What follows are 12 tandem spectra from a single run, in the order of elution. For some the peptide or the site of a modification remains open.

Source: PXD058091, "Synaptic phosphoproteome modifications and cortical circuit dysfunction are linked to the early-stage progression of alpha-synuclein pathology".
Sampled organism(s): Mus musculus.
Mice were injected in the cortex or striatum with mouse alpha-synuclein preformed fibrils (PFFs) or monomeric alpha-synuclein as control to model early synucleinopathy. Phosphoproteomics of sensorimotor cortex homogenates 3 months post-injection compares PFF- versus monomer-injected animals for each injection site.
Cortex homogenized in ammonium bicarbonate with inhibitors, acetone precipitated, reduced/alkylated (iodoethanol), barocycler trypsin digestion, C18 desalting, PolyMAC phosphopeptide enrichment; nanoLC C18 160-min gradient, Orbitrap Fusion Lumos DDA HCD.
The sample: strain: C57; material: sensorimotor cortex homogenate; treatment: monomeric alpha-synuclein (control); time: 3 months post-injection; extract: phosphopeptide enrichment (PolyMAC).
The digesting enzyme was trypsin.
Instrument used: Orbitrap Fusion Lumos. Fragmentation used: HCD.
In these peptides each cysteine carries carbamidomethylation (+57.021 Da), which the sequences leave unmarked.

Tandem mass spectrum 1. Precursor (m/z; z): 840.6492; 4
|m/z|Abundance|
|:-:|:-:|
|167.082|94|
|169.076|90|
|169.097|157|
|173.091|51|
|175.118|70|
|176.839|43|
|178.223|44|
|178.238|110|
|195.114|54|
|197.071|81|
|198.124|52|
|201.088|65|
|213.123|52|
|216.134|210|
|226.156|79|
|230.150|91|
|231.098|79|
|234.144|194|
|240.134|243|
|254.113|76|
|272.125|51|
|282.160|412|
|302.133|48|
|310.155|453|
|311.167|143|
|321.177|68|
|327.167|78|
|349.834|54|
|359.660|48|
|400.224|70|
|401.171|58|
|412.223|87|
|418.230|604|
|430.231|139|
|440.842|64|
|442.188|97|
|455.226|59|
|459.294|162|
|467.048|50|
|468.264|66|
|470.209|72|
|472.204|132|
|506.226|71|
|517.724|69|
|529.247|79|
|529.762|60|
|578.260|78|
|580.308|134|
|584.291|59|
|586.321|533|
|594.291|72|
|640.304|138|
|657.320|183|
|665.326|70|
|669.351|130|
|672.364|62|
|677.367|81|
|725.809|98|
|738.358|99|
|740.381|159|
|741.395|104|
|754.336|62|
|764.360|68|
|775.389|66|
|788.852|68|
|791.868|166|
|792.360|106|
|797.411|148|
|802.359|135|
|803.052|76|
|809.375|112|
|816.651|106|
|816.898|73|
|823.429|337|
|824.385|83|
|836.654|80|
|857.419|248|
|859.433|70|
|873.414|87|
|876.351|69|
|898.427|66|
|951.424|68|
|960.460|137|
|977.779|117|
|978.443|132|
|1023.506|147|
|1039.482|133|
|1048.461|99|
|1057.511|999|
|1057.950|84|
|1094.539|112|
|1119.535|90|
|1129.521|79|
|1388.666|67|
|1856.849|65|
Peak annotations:
- 234.144: y2 +SK
- 321.177: y3 +S
- 418.230: y4 +P
- 586.321: y6 +PA
- 960.460: y10
- 1057.511: y11 +P
- 857.419: y18++
- 230.150: b2 +KT
- 430.231: b4 +EA
- 669.351: b7 +PAA
- 740.381: b8 +A
- 797.411: b9 +G
- 1023.506: b11 +PE
- 1094.539: b12 +A
- 216.134: y2-H2O
- 400.224: y4-H2O
- 764.360: y16-H2O++
- 213.123: b2-NH3
- 412.223: b4-H2O
- 580.308: b6-H2O
- 978.443: b21-NH3++
- 169.097: AP internal
- 173.091: EA-CO internal
- 201.088: EA internal
- 226.156: KP internal
- 231.098: TE internal
- 240.134: APA internal
- 254.113: PSS-H2O internal
- 272.125: PSS internal
- 302.133: TEA internal
- 327.167: PAAS internal
- 472.204: PSSAE internal
Matches:
- KTEAPAAAGPEAKS[Phospho]DAAPAASDSKPSSAEPAPSSK | likely
- KTEAPAAAGPEAKSDAAPAAS[Phospho]DSKPSSAEPAPSSK | long shot
- KTEAPAAAGPEAKSDAAPAASDS[Phospho]KPSSAEPAPSSK | long shot
Protein match: Brain acid soluble protein 1 (Basp1, Q91XV3)
Location: 147-181
Neutral mass: 3358.568 Da

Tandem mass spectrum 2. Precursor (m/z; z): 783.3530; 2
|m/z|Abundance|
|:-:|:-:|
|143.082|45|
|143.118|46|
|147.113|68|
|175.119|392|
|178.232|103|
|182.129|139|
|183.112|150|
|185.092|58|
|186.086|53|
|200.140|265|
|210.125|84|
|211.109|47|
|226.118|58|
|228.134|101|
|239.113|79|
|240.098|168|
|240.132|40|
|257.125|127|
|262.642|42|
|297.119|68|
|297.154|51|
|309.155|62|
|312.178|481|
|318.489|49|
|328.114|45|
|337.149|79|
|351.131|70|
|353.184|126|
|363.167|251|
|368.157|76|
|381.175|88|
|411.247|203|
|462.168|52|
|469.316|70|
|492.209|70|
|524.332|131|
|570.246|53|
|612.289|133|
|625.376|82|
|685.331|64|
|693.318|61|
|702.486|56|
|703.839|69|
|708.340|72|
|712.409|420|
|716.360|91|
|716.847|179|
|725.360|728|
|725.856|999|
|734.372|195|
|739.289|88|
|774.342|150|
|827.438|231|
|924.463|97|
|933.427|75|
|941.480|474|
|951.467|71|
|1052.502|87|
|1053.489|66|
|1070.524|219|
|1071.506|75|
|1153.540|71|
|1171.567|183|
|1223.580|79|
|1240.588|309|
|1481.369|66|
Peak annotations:
- 175.119: y1 +R
- 312.178: y2 +H
- 411.247: y3 +V
- 524.332: y4 +L
- 625.376: y5 +T
- 712.409: y6 +S
- 827.438: y7 +D
- 941.480: y8 +N
- 1070.524: y9 +E
- 1171.567: y10 +T
- 228.134: b2 +QV
- 924.463: y8-NH3
- 1053.489: y9-NH3
- 1240.588: y11-H3PO4
- 210.125: b2-H2O
- 211.109: b2-NH3
- 297.154: b3-H3PO4
- 200.140: a2
- 774.342: prec-H2O++
Matches:
- QVS[Phospho]TENDSTLVHR | near certain
Cleavages seen: 11 of 12
Protein match: E3 ubiquitin-protein ligase MYCBP2 (Mycbp2, Q7TPH6)
Location: 1619-1631
Neutral mass: 1564.691 Da
Order not fixed by the main ion series: Q1-V2

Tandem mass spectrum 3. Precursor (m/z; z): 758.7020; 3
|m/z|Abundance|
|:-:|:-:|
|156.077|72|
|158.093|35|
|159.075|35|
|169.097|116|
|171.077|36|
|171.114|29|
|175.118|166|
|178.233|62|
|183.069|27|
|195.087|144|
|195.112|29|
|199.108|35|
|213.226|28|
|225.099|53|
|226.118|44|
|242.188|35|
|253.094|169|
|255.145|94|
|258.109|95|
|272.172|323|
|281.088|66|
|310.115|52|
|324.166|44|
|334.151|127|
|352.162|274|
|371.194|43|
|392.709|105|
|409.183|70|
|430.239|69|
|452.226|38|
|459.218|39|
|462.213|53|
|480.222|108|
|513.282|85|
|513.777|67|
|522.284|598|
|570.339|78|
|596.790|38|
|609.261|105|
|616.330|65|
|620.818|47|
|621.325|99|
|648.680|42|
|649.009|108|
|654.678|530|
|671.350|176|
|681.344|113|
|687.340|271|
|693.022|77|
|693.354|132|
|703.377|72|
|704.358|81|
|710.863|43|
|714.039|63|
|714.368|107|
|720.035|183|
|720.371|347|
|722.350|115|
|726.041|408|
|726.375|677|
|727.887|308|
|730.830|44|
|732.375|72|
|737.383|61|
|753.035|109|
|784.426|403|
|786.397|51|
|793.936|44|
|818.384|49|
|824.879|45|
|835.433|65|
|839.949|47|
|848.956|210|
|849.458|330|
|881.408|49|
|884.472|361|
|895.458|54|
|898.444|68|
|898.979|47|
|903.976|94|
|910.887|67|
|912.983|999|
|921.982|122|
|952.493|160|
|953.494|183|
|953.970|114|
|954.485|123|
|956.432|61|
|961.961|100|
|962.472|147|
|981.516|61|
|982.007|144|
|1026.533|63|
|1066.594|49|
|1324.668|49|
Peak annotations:
- 175.118: y1 +R
- 272.172: y2 +P
- 430.239: y4 +AS
- 616.330: y6 +SV
- 703.377: y7 +S
- 522.284: y10++ +PSR
- 961.961: y18++
- 687.340: y19+++ +H
- 352.162: b3 +VDH
- 409.183: b4 +G
- 480.222: b5 +A
- 609.261: b6 +E
- 722.350: b7 +I
- 835.433: b8 +I
- 158.093: y1-NH3
- 255.145: y2-NH3
- 1026.533: y10-NH3
- 513.282: y10-H2O++
- 513.777: y10-NH3++
- 620.818: y12-H3PO4++
- 671.350: y13-H3PO4++
- 727.887: y14-H3PO4++
- 784.426: y15-H3PO4++
- 848.956: y16-H3PO4++
- 884.472: y17-H3PO4++
- 912.983: y18-H3PO4++
- 981.516: y19-H3PO4++
- 334.151: b3-H2O
- 462.213: b5-H2O
- 737.383: b14-H3PO4++
- 324.166: a3
- 452.226: a5
- 726.041: prec-H3PO4+++
- 753.035: prec-NH3+++
- 159.075: AS internal
- 171.114: VA internal
- 195.087: HG internal
- 225.099: DH-CO internal
- 253.094: DH internal
- 258.109: GAE internal
- 310.115: DHG internal
- 371.194: GAEI internal
- 726.375: prec-H3PO4+++ M+1
- 849.458: y16-H3PO4++ M+1
Matches:
- VDHGAEIITQS[Phospho]PSRSSVASPR | very likely
Cleavages seen: 13 of 20
Protein match: Microtubule-associated protein 2 (Map2, P20357)
Location: 1773-1793
Neutral mass: 2273.084 Da
Order not fixed by the main ion series: V1-D2, T9-S11, P12-R14, S16-V17, A18-S19

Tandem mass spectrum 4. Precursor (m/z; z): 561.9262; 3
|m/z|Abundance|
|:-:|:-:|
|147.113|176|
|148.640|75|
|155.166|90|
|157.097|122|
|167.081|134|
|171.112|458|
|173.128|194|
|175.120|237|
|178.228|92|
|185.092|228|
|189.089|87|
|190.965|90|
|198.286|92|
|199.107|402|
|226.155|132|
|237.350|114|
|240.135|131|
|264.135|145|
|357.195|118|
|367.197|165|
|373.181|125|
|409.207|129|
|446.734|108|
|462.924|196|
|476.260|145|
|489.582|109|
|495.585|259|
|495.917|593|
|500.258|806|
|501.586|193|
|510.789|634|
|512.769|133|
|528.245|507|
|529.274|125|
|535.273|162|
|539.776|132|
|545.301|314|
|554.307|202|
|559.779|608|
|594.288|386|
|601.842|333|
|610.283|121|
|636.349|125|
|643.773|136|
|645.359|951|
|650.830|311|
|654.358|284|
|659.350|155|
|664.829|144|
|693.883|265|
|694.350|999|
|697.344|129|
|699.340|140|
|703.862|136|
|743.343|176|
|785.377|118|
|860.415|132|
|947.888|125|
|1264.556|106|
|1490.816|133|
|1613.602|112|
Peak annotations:
- 175.120: y1 +R
- 500.258: y4 +PNN
- 559.779: y9++
- 743.343: y12++ +SIS[Phospho]
- 528.245: y13+++ +P
- 199.107: b2 +TP
- 510.789: y9-H3PO4++
- 594.288: y10-H3PO4++
- 650.830: y11-H3PO4++
- 694.350: y12-H3PO4++
- 1264.556: b11-NH3
- 171.112: a2
- 529.274: prec-H3PO4+++
Matches:
- TPSIS[Phospho]PVRVS[Phospho]PNNR | very likely
Cleavages seen: 5 of 13
Protein match: Catenin delta-2 (Ctnnd2, O35927)
Location: 1078-1091
Neutral mass: 1682.757 Da
Order not fixed by the main ion series: S3-S5, P6-S10, P11-N13

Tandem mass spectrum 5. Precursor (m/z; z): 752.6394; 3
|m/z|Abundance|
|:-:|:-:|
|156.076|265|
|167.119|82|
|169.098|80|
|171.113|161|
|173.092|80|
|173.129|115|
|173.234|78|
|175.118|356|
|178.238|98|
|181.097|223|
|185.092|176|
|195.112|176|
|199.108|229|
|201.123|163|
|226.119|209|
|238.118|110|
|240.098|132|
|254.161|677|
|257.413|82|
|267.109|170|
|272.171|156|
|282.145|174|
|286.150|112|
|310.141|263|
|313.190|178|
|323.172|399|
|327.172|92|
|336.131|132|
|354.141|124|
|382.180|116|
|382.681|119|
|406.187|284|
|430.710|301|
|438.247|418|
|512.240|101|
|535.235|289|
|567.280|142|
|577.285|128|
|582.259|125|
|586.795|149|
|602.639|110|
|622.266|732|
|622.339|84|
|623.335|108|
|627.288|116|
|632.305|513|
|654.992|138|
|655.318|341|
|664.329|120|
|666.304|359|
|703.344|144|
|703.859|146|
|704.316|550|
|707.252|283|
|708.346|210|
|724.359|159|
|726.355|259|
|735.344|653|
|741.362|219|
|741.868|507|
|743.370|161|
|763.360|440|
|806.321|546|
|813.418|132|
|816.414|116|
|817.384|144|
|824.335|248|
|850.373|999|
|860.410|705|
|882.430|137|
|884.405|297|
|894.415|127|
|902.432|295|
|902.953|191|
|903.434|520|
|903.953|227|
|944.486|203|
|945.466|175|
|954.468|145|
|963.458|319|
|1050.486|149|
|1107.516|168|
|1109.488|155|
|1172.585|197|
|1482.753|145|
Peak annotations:
- 175.118: y1 +R
- 406.187: y3 +AC
- 535.235: y4 +E
- 622.266: y5 +S
- 735.344: y6 +L
- 850.373: y7 +D
- 963.458: y8 +L
- 1050.486: y9 +S
- 1107.516: y10 +G
- 286.150: b2 +RE
- 824.335: b7
- 627.288: b6-H3PO4
- 707.252: b6-H2O
- 726.355: b7-H3PO4
- 806.321: b7-H2O
Matches:
- RES[Phospho]QGSVSS[Phospho]AGSLDLSEACR | toss-up
- RES[Phospho]QGSVS[Phospho]SAGSLDLSEACR | toss-up
Protein match: Regulator of G-protein signaling 12 (Rgs12, Q8CGE9)
Location: 932-951
Neutral mass: 2254.896 Da

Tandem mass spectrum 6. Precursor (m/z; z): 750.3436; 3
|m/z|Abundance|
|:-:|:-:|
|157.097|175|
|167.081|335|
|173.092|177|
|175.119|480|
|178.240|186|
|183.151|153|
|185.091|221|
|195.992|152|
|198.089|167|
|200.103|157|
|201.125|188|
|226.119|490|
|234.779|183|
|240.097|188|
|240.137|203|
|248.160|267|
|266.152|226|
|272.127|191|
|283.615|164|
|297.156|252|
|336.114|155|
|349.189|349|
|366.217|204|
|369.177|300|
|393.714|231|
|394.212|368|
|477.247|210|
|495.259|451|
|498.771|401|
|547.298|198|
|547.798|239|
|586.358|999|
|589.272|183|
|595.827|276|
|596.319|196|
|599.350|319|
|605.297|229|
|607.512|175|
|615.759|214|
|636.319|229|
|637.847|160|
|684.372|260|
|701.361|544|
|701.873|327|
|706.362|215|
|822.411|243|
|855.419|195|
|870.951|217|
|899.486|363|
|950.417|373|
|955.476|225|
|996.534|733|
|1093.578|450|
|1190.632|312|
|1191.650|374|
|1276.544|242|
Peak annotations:
- 248.160: y2 +TK
- 586.358: y5 +PQL
- 899.486: y8 +PTD
- 996.534: y9 +P
- 498.771: y9++
- 1093.578: y10 +P
- 547.298: y10++
- 1190.632: y11 +P
- 595.827: y11++
- 198.089: b3-H3PO4
- 394.212: b5-H3PO4
- 495.259: b6-H3PO4
- 605.297: PPPPTD internal
- 547.798: y10++ M+1
Matches:
- GAS[Phospho]PVTPSTT[Phospho]PPPPTDPQLTK | long shot
- GAS[Phospho]PVTPS[Phospho]TTPPPPTDPQLTK | long shot
- GAS[Phospho]PVTPST[Phospho]TPPPPTDPQLTK | long shot
- GASPVT[Phospho]PSTT[Phospho]PPPPTDPQLTK | long shot
Neutral mass: 2248.009 Da

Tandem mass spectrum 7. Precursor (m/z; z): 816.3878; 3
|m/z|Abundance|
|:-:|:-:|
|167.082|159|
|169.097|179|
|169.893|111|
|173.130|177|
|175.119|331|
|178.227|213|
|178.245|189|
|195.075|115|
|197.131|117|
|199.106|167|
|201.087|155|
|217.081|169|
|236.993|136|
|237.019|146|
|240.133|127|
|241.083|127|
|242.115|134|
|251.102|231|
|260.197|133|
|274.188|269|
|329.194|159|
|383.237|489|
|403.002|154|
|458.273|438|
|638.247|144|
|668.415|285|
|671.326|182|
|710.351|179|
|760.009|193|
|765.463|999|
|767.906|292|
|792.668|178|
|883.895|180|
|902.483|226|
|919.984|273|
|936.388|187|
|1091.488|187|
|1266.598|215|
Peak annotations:
- 175.119: y1 +R
- 274.188: y2 +V
- 458.273: y4 +PS
- 668.415: y6 +PL
- 765.463: y7 +P
- 383.237: y7++
- 201.087: b2 +AE
Matches:
- AETTEKDAVTEDS[Phospho]PQPPLPSVR | likely
- AETTEKDAVT[Phospho]EDSPQPPLPSVR | long shot
- AETT[Phospho]EKDAVTEDSPQPPLPSVR | long shot
- AET[Phospho]TEKDAVTEDSPQPPLPSVR | long shot
Neutral mass: 2446.142 Da

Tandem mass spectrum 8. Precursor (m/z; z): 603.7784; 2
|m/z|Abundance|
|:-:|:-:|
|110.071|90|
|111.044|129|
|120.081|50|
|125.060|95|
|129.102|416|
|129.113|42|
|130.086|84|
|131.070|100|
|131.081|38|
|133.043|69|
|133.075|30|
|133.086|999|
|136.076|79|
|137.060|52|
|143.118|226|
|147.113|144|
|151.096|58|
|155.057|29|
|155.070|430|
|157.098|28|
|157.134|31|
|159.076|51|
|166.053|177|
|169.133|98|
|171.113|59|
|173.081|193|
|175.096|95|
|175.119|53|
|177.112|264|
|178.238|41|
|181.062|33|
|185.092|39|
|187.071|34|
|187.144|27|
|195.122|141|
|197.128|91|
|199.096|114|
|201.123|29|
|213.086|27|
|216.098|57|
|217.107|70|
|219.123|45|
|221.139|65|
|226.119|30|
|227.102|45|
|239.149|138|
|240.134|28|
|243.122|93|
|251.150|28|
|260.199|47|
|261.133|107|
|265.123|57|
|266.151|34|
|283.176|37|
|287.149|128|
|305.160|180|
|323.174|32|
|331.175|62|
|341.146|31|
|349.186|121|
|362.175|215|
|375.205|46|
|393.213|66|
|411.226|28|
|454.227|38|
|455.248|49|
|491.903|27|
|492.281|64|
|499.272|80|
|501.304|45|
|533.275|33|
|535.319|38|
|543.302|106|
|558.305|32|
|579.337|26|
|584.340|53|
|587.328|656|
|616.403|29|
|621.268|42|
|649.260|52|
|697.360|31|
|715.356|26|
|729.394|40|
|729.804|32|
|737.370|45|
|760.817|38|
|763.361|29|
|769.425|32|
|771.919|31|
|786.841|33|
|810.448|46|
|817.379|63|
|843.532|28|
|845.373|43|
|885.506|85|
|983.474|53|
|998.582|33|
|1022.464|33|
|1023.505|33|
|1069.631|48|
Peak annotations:
- 166.053: y1 +M[Oxidation]
- 265.123: y2 +V
- 362.175: y3 +P
- 558.305: y5 +PV
- 1022.464: y9
- 185.092: b2 +SP
- 649.260: b6
- 845.373: b8 +PV
- 201.123: y2-CH4SO
- 1023.505: b10-H2O
- 157.098: a2
- 621.268: a6
Matches:
- SPTS[Phospho]PVPVPVM[Oxidation] | very likely
- SPT[Phospho]SPVPVPVM[Oxidation] | long shot
Cleavages seen: 5 of 10
Protein match: Protein kinase C gamma type (Prkcg, P63318)
Location: 687-697
Neutral mass: 1205.542 Da
Order not fixed by the main ion series: S1-P2, T3-V6, P7-V8

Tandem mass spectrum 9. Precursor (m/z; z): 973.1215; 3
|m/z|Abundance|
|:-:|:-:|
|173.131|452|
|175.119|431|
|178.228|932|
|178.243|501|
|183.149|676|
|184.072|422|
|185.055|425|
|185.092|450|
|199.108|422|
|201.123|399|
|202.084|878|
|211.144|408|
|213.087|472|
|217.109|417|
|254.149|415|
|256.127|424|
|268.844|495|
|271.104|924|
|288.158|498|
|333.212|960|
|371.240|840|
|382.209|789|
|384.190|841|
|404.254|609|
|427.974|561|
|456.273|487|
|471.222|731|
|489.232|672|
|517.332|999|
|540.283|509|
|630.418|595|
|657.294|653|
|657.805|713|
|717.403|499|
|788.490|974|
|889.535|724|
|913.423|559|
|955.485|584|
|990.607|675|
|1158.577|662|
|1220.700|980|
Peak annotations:
- 333.212: y3 +SVK
- 404.254: y4 +A
- 517.332: y5 +L
- 630.418: y6 +I
- 788.490: y8 +SA
- 889.535: y9 +T
- 202.084: b2 +NS
- 489.232: b5 +SLS
- 184.072: b2-H2O
- 185.055: b2-NH3
- 271.104: b3-H2O
- 384.190: b4-H2O
- 471.222: b5-H2O
- 288.158: SSL internal
- 382.209: PGLN internal
Matches:
- NSSLSPGLNTSNGDGSET[Phospho]ETTSAILASVK | long shot
- NSSLSPGLNTSNGDGS[Phospho]ETETTSAILASVK | long shot
- NSSLSPGLNTS[Phospho]NGDGSETETTSAILASVK | long shot
- NSSLSPGLNT[Phospho]SNGDGSETETTSAILASVK | long shot
Neutral mass: 2916.343 Da

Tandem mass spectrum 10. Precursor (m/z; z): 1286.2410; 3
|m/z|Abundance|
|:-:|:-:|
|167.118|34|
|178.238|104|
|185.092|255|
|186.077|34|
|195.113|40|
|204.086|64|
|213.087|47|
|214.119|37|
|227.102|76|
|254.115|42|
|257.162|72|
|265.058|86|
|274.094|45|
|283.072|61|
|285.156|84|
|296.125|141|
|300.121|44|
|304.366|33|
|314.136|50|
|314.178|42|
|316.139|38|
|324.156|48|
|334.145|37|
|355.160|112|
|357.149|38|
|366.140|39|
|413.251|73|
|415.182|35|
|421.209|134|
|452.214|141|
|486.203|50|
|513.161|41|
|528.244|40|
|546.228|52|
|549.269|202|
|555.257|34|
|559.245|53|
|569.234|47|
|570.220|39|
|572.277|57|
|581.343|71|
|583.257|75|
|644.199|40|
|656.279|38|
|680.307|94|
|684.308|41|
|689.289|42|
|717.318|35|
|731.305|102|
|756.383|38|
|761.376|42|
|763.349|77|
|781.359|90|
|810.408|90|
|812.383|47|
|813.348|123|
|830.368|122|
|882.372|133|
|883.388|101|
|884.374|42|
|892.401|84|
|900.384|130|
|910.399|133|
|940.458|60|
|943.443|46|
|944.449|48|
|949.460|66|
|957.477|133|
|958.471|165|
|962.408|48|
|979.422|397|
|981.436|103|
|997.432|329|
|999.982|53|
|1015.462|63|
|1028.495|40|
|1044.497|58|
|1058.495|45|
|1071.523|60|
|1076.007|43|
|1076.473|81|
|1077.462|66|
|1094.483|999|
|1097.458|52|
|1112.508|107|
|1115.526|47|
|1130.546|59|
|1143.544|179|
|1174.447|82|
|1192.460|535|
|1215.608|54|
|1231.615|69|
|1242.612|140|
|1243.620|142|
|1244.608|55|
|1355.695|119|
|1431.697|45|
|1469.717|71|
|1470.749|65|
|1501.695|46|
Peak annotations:
- 283.072: y2 +S[Phospho]P
- 513.161: y4 +TE
- 644.199: y5 +M
- 1192.460: y10
- 214.119: b3 +VGG
- 285.156: b4 +A
- 413.251: b5 +K
- 581.343: b7 +PA
- 810.408: b10 +GGD
- 957.477: b11 +F
- 1143.544: b13 +GE
- 572.277: b13++
- 1242.612: b14 +V
- 1355.695: b15 +L
- 185.092: y2-H3PO4
- 265.058: y2-H2O
- 314.136: y3-H3PO4
- 415.182: y4-H3PO4
- 546.228: y5-H3PO4
- 900.384: y8-H3PO4
- 997.432: y9-H3PO4
- 1094.483: y10-H3PO4
- 1174.447: y10-H2O
- 940.458: b11-NH3
- 257.162: a4
- 167.118: PP-CO internal
- 195.113: PP internal
- 227.102: EP internal
- 324.156: EPP internal
- 334.145: TMT internal
- 355.160: PEQ internal
- 421.209: EPPP internal
- 452.214: PPEQ internal
- 486.203: PEQM internal
- 549.269: PPPEQ internal
- 583.257: PPEQM internal
- 680.307: PPPEQM internal
- 1243.620: b14 M+1
Matches:
- VGGAKPAGGDFGEVLNSTANATSTMTTEPPPEQMTES[Phospho]P | very likely
Cleavages seen: 13 of 37
Protein match: Tumor protein D52 (Tpd52, Q62393)
Location: 187-224
Neutral mass: 3855.701 Da
Order not fixed by the main ion series: V1-G3, P6-A7, G8-D10, G12-E13, N16-E28, P29-Q33, T35-E36, S37-P38

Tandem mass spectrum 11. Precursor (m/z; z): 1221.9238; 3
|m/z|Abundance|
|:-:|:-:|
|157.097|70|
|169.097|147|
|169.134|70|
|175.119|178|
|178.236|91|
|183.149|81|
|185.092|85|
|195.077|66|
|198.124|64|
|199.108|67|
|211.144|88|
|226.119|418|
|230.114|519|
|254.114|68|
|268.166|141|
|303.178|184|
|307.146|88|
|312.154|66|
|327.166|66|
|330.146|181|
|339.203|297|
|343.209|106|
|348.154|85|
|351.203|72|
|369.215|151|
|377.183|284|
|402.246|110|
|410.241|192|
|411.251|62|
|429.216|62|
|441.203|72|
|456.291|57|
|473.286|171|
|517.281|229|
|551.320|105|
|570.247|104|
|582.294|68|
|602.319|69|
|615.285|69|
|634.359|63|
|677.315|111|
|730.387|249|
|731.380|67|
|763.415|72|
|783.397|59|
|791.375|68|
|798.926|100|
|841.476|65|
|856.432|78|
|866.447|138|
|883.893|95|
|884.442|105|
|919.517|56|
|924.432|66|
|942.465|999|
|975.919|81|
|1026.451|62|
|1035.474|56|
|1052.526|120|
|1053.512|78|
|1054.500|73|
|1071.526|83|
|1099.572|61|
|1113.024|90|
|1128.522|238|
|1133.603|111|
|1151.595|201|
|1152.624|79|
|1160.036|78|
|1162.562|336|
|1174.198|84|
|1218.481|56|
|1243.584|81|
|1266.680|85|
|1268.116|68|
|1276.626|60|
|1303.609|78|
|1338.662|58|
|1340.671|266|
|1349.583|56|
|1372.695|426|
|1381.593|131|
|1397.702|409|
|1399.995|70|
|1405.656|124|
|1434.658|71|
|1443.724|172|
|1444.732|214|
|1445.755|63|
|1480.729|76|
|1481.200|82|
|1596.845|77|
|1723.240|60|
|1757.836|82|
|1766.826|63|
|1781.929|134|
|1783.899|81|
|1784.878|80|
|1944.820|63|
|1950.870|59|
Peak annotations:
- 307.146: y2 +CK
- 517.281: y4 +PI
- 677.315: y5 +C
- 1162.562: y10
- 1372.695: y12 +PL
- 1443.724: y13 +A
- 1781.929: y16 +PQI
- 185.092: b2 +SP
- 1349.583: b13
- 254.114: b3-H2O
- 1053.512: b11-H3PO4
- 157.097: a2
- 1444.732: y13 M+1
Matches:
- SPSVS[Phospho]PDRGSTPTSPYSVPQIAPLPSSTLCPICK | long shot
- SPSVSPDRGSTPTS[Phospho]PYSVPQIAPLPSSTLCPICK | long shot
- S[Phospho]PSVSPDRGSTPTSPYSVPQIAPLPSSTLCPICK | long shot
- SPSVSPDRGST[Phospho]PTSPYSVPQIAPLPSSTLCPICK | long shot
Neutral mass: 3662.750 Da

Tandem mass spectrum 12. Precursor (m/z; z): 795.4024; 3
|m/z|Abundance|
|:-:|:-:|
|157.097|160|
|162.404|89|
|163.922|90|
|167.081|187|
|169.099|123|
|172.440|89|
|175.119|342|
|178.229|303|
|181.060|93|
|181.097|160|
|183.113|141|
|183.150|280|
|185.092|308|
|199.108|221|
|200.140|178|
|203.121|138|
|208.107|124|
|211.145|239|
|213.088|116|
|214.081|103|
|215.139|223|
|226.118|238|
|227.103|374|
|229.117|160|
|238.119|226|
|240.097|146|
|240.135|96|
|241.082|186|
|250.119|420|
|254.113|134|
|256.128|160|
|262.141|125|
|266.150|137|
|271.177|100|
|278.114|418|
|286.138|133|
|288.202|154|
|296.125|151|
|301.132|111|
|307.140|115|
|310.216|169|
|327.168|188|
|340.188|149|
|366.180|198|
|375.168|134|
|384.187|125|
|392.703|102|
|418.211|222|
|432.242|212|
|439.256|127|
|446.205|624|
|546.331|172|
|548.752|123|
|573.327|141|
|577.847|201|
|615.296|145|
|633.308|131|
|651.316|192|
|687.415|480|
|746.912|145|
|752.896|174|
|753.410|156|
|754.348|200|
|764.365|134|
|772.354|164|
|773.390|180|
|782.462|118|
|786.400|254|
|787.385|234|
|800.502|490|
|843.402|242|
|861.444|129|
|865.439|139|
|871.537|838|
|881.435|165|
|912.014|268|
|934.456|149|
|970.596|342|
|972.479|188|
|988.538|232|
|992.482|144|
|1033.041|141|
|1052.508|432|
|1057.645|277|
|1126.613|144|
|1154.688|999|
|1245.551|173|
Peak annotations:
- 175.119: y1 +R
- 288.202: y2 +L
- 687.415: y6
- 800.502: y7 +L
- 871.537: y8 +A
- 970.596: y9 +V
- 1057.645: y10 +S
- 1154.688: y11 +P
- 577.847: y11++
- 912.014: y19++
- 271.177: y2-NH3
- 296.125: b3-H3PO4
- 226.118: APG internal
- 238.119: PGT-H2O internal
- 256.128: PGT internal
- 266.150: PPA internal
- 286.138: PTS internal
- 327.168: APGT internal
- 384.187: PGTAG internal
Matches:
- [Acetyl]-SS[Phospho]PPAPGTAGPTSPSVALTNLALR | likely
- [Acetyl]-SSPPAPGTAGPTS[Phospho]PSVALTNLALR | long shot
- [Acetyl]-S[Phospho]SPPAPGTAGPTSPSVALTNLALR | long shot
Protein match: Serine and arginine-rich splicing factor 11 (Srsf11, E9Q6E5)
Location: 2-25
Neutral mass: 2383.185 Da